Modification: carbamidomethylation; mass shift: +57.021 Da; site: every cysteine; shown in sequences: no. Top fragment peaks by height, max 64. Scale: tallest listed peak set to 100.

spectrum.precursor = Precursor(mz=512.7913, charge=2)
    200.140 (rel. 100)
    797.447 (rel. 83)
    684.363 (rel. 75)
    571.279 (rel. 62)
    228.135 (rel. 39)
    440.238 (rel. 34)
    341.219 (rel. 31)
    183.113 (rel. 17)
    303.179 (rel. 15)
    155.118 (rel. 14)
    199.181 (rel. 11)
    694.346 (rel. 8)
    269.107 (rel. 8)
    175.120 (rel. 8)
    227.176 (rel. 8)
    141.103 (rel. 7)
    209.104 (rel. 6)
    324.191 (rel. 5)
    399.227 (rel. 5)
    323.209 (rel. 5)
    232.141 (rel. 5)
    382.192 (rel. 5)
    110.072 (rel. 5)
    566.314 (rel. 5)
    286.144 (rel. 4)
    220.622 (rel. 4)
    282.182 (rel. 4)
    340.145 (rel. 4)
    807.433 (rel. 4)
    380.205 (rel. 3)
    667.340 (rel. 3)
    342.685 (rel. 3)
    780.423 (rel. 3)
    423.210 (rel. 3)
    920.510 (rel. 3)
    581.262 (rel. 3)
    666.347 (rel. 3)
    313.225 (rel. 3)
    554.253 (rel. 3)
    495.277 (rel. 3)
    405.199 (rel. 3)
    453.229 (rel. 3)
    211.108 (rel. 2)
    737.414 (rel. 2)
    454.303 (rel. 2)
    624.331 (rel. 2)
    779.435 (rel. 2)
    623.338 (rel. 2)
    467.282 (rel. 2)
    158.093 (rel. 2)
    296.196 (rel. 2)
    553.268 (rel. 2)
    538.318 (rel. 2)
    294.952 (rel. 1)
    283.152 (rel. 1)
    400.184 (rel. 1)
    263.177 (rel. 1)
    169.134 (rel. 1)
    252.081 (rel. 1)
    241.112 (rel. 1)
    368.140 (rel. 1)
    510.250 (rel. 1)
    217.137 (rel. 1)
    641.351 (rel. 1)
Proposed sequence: NILLMHAGR
Est. probability: 0.99
Other contenders: -
Modifications: none
Source protein: Contactin-5 (CNTN5, O94779)
Species: Homo sapiens
Neutral mass: 1023.568 Da
Stretches of unproven order: N1-I2
Assigned peaks: H immonium = 110.072; y1-NH3 = 158.093; y1 = 175.120; int(IL-CO) = 199.181; a2 = 200.140; int(HA) = 209.104; b2-NH3 = 211.108; y4(2+) = 220.622; int(IL) = 227.176; b2 = 228.135; y2 = 232.141; int(MH-CO) = 241.112; int(MH) = 269.107; y5(2+) = 286.144; y3 = 303.179; a3 = 313.225; b3-H2O = 323.209; b3-NH3 = 324.191; int(MHA) = 340.145; b3 = 341.219; y6(2+) = 342.685; int(LMH) = 382.192; y7(2+) = 399.227; y4-NH3 = 423.210; y4 = 440.238; int(LMHA) = 453.229; b4 = 454.303; int(LLMH) = 495.277; y5-NH3 = 554.253; y5 = 571.279; y6-NH3 = 667.340; y6 = 684.363; y7-NH3 = 780.423; y7 = 797.447

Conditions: The biological material was derived from Homo sapiens. Enzymatic digestion was performed using trypsin. Fragmentation | HCD.